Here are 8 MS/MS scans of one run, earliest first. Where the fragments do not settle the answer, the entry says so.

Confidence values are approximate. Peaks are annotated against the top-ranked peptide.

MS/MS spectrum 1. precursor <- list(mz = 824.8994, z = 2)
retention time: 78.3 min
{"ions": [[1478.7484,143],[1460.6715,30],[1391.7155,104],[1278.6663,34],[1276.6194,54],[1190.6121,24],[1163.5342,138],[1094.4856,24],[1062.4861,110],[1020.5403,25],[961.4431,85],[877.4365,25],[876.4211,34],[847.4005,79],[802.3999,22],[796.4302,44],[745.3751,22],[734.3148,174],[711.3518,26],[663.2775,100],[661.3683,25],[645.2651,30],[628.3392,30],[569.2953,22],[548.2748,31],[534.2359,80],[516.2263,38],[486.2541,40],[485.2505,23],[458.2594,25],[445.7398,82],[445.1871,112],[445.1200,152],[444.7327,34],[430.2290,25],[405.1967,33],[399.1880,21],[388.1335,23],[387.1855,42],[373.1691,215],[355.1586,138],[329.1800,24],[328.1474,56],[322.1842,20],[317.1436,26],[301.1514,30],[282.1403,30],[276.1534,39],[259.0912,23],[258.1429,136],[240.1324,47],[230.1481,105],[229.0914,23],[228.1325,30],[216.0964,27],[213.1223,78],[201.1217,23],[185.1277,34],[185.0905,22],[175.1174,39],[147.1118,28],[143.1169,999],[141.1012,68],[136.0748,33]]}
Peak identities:
147.1118  y1 +K
276.1534  y2 +E
405.1967  y3 +E
534.2359  y4 +E
663.2775  y5 +E
734.3148  y6 +A
847.4005  y7 +L
961.4431  y8 +N
1062.4861  y9 +T
1163.5342  y10 +T
1276.6194  y11 +L
258.1429  b2 +(cam)-IS
373.1691  b3 +D
486.2541  b4 +L
387.1855  y3-H2O
516.2263  y4-H2O
645.2651  y5-H2O
1460.6715  y13-H2O
240.1324  b2-H2O
355.1586  b3-H2O
143.1169  a1
230.1481  a2
458.2594  a4
185.1277  int. LA
216.0964  int. TN
228.1325  int. NL
259.0912  int. EE
317.1436  int. TTN
329.1800  int. TNL
388.1335  int. EEE
430.2290  int. LTTN
Best match: (cam)-ISDLTTNLAEEEEK
P(correct): 70%

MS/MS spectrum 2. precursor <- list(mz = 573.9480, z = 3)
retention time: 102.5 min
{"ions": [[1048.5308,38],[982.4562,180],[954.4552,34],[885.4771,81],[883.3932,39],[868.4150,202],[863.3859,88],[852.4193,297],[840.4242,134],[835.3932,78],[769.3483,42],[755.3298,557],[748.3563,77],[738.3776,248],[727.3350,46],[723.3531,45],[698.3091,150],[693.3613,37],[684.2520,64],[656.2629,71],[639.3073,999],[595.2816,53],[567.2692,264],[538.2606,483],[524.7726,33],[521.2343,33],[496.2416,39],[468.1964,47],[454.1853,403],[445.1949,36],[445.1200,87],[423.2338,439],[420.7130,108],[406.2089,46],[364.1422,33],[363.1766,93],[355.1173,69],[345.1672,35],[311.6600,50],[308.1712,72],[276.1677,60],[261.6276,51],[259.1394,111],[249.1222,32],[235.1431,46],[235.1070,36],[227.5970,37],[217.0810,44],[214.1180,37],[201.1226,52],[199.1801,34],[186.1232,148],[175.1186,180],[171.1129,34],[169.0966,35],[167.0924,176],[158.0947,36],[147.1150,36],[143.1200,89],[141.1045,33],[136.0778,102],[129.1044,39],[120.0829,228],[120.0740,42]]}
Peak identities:
175.1186  y1 +R
276.1677  y2 +T
423.2338  y3 +F
538.2606  y4 +D
639.3073  y5 +T
738.3776  y6 +V
852.4193  y7 +N
454.1853  b3 +(cam)-VC(cam)H
227.5970  b3²⁺
567.2692  b4 +L
698.3091  b5 +M
755.3298  b6 +G
868.4150  b7 +I
982.4562  b8 +N
158.0947  y1-NH3
259.1394  y2-NH3
406.2089  y3-NH3
521.2343  y4-NH3
835.3932  y7-NH3
727.3350  a6
840.4242  a7
171.1129  int. GI
186.1232  int. NV-CO
201.1226  int. VT
214.1180  int. NV
217.0810  int. TD
249.1222  int. FT
120.0829  imm F
Best match: (cam)-VC(cam)HLMGINVTDFTR
P(correct): 70%
Alternatives: VC(cam)H(cam)LMGINVTDFTR [5%]

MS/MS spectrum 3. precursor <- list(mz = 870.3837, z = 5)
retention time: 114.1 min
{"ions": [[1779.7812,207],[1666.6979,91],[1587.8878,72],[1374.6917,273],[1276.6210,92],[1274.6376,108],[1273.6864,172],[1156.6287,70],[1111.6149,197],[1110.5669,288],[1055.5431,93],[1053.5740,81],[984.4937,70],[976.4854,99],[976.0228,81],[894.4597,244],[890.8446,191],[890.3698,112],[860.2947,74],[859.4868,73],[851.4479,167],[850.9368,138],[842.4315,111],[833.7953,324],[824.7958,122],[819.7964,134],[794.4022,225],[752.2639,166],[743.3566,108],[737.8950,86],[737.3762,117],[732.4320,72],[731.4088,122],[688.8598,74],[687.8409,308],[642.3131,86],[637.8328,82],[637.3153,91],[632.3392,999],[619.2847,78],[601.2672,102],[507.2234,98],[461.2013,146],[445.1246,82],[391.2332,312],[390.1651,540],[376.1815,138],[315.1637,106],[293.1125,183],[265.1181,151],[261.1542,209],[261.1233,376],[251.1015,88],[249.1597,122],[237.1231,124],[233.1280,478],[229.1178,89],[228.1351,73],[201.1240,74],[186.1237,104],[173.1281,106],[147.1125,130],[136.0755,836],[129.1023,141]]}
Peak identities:
147.1125  y1 +K
391.2332  y3 +PF
632.3392  y6 +PGS
731.4088  y7 +V
1110.5669  y11
637.3153  y12²⁺ +Y
687.8409  y13²⁺ +T
737.3762  y14²⁺ +V
794.4022  y15²⁺ +N
850.9368  y16²⁺ +L
894.4597  y17²⁺ +S
752.2639  b14²⁺
833.7953  b15²⁺ +Y
129.1023  y1-H2O
842.4315  y8-NH3
824.7958  b15-H2O²⁺
173.1281  int. SL-CO
201.1240  int. SL
228.1351  int. LN
229.1178  int. VE
233.1280  int. PY-CO
237.1231  int. TY-CO
251.1015  int. YS
261.1233  int. PY
265.1181  int. TY
293.1125  int. EY
315.1637  int. SLN
390.1651  int. PYE
461.2013  int. PYEA
136.0755  imm Y
Best match: MSCM(ox)DNKDGSCSVEYIPYEAGTYSLNVTYGGHQVPGSPFK
P(correct): 65%
Alternatives: M(ox)SCMDNKDGSCSVEYIPYEAGTYSLNVTYGGHQVPGSPFK [20%]
Taxon: Homo sapiens

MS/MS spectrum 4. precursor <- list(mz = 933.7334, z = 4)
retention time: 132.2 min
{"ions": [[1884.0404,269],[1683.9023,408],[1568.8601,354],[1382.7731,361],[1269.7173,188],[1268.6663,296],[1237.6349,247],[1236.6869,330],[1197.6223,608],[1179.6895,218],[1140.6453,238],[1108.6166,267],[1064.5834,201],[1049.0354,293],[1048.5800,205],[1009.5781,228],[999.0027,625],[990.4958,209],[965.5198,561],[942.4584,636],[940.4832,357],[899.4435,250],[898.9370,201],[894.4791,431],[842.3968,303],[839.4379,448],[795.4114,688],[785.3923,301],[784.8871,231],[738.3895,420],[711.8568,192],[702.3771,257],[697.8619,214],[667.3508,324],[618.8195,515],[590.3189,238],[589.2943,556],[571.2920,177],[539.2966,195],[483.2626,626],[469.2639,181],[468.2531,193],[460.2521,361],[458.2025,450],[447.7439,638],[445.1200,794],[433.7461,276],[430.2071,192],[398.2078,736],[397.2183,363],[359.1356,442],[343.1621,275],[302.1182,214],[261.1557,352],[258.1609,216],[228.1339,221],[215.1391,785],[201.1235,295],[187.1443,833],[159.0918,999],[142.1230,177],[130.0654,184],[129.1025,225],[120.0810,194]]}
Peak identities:
261.1557  y2 +NK
460.2521  y4 +AQ
589.2943  y5 +E
702.3771  y6 +I
839.4379  y7 +H
940.4832  y8 +T
1197.6223  y11 +GSL
1268.6663  y12 +A
784.8871  y15²⁺ +GEN
842.3968  y16²⁺ +D
898.9370  y17²⁺ +I
942.4584  y18²⁺ +S
999.0027  y19²⁺ +L
215.1391  b2 +LT
1108.6166  b12
129.1025  y1-H2O
990.4958  y19-NH3²⁺
468.2531  b10-NH3²⁺
187.1443  a2
228.1339  int. AGV
343.1621  int. AVGD
359.1356  int. GDW
397.2183  int. PGGK(cam)
458.2025  int. VGDW
539.2966  int. PGGK(cam)AA
159.0918  imm W
785.3923  y15²⁺ M+1
899.4435  y17²⁺ M+1
Best match: LTPGGK(cam)AAQAGVAVGDWVLSIDGENAGSLTHIEAQNK
P(correct): 30%

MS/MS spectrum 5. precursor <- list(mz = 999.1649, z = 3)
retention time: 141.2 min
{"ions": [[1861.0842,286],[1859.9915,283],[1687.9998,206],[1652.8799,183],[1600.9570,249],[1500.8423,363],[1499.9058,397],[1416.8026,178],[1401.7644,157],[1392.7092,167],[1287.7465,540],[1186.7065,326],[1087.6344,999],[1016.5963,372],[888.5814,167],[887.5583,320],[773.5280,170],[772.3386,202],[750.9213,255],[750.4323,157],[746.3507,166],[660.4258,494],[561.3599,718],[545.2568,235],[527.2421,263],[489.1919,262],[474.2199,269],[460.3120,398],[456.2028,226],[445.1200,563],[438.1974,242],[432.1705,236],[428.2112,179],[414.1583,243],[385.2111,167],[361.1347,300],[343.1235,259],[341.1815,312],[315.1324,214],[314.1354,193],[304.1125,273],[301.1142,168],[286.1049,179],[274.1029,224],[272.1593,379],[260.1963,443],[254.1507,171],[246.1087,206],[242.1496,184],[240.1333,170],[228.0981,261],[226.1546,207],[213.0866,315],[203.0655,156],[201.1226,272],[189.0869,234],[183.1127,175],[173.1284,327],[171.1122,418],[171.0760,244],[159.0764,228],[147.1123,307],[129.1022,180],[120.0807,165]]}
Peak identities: none
Best match: none found

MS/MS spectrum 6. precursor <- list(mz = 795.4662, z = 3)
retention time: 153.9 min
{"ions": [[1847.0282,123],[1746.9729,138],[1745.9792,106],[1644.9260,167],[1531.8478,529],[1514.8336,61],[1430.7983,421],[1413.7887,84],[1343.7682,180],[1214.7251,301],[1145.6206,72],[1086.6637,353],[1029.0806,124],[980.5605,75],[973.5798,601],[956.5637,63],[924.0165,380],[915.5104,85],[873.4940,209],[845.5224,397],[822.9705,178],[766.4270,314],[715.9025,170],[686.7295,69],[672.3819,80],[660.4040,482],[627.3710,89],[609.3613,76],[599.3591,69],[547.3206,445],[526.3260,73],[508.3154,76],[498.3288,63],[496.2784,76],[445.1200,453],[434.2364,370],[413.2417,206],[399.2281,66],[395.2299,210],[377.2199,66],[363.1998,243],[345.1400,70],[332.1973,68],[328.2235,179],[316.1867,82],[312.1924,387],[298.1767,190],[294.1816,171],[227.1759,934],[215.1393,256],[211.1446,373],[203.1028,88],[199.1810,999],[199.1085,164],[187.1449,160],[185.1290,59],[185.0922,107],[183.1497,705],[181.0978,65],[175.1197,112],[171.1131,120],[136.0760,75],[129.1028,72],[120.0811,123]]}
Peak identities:
175.1197  y1 +R
363.1998  y3 +ST
434.2364  y4 +A
547.3206  y5 +L
660.4040  y6 +L
845.5224  y7 +K(cam)
973.5798  y8 +Q
1086.6637  y9 +I
1214.7251  y10 +Q
1343.7682  y11 +E
672.3819  y11²⁺
1430.7983  y12 +S
715.9025  y12²⁺
1531.8478  y13 +T
766.4270  y13²⁺
1644.9260  y14 +L
822.9705  y14²⁺
1745.9792  y15 +T
873.4940  y15²⁺
1847.0282  y16 +T
924.0165  y16²⁺
980.5605  y17²⁺ +I
1029.0806  y18²⁺ +P
227.1759  b2 +LL
328.2235  b3 +T
1514.8336  y13-NH3
915.5104  y16-NH3²⁺
199.1810  a2
171.1131  int. TP-CO
181.0978  int. TP-H2O
183.1497  int. PI-CO
185.0922  int. TT-H2O
185.1290  int. LA
187.1449  int. LT-CO
199.1085  int. TP
203.1028  int. TT
211.1446  int. PI
215.1393  int. LT
294.1816  int. LTP-H2O
298.1767  int. ITT-H2O
312.1924  int. LTP
316.1867  int. ITT
345.1400  int. SEQ
413.2417  int. TPIT
526.3260  int. PITTL
627.3710  int. PITTLT
1746.9729  y15 M+1
Best match: LLTPITTLTSEQIQK(cam)LLASTR
P(correct): 90%
Theoretical neutral mass: 2383.3686 Da
Taxon: Homo sapiens

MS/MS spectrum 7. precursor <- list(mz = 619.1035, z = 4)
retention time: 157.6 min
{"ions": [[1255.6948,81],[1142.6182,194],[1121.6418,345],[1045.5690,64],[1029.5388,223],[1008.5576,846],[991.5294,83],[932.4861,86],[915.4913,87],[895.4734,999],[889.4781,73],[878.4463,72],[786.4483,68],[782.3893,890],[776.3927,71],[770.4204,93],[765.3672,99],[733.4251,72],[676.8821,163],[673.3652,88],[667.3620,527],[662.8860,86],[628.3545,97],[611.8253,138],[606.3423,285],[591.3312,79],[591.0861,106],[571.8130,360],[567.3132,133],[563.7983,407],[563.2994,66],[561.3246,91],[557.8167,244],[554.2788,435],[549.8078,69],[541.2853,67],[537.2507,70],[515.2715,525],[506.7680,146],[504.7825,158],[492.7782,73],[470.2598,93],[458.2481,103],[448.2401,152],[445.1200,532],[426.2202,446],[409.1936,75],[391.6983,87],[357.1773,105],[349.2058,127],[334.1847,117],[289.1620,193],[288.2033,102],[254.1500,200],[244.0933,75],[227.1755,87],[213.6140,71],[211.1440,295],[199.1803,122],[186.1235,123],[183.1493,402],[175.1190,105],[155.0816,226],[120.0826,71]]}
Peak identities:
175.1190  y1 +R
289.1620  y2 +N
426.2202  y3 +H
213.6140  y3²⁺
554.2788  y4 +Q
667.3620  y5 +L
334.1847  y5²⁺
782.3893  y6 +D
391.6983  y6²⁺
895.4734  y7 +L
448.2401  y7²⁺
1008.5576  y8 +L
504.7825  y8²⁺
1121.6418  y9 +L
561.3246  y9²⁺
211.1440  b2 +IP
676.8821  b12²⁺
733.4251  b13²⁺ +L
409.1936  y3-NH3
537.2507  y4-NH3
765.3672  y6-NH3
878.4463  y7-NH3
991.5294  y8-NH3
611.8253  b11-NH3²⁺
183.1493  a2
155.0816  int. PG
199.1803  int. LL-CO
227.1755  int. LL
244.0933  int. EN
254.1500  int. PGV
357.1773  int. LEN
470.2598  int. LENL
673.3652  int. PGVFSK(cam)
120.0826  imm F
Best match: IPPGVFSK(cam)LENLLLLDLQHNR
P(correct): 55%
Alternatives: IPPGVFSKLE(cam)NLLLLDLQHNR [5%]

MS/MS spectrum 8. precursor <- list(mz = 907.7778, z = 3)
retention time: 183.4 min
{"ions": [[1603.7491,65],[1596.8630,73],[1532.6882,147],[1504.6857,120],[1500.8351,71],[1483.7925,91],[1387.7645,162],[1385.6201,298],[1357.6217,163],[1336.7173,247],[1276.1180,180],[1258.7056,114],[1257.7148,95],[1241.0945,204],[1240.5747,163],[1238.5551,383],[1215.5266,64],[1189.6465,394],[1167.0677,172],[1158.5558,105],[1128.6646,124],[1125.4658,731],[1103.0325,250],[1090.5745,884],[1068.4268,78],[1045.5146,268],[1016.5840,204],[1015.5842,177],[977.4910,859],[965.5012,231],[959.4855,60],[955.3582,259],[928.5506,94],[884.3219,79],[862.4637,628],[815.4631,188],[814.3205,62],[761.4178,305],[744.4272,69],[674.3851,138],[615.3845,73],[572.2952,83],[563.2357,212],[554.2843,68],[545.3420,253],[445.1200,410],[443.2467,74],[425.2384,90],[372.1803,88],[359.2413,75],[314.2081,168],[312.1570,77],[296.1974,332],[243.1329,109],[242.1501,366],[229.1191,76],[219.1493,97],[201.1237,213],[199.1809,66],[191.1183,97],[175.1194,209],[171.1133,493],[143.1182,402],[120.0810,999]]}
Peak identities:
175.1194  y1 +R
359.2413  y3 +AL
545.3420  y5 +SV
674.3851  y6 +E
761.4178  y7 +S
862.4637  y8 +T
977.4910  y9 +D
1090.5745  y10 +L
1189.6465  y11 +V
1336.7173  y12 +F
1483.7925  y13 +F
1596.8630  y14 +L
1103.0325  y19²⁺
1167.0677  y20²⁺ +Q
1276.1180  y22²⁺ +AF
171.1133  b2 +AV
242.1501  b3 +A
814.3205  b7
1125.4658  b10 +PVD
1238.5551  b11 +L
1385.6201  b12 +F
1532.6882  b13 +F
959.4855  y9-H2O
1158.5558  y20-NH3²⁺
143.1182  a2
1357.6217  a12
1504.6857  a13
201.1237  int. DL-CO
229.1191  int. DL
312.1570  int. PVD
425.2384  int. PVDL
120.0810  imm F
Best match: AVAFQDC(cam)PVDLFFVLDTSESVALR with a sodium ion in place of a proton (+21.982 Da) (unlocalised)
P(correct): 90%
Taxon: Homo sapiens

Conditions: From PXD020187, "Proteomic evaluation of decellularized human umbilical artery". Sample species: Homo sapiens. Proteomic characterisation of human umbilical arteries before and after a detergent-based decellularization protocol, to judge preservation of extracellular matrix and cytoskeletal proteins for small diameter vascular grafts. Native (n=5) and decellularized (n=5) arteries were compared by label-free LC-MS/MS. Protease: trypsin. Fragmentation: HCD; instrument: LTQ.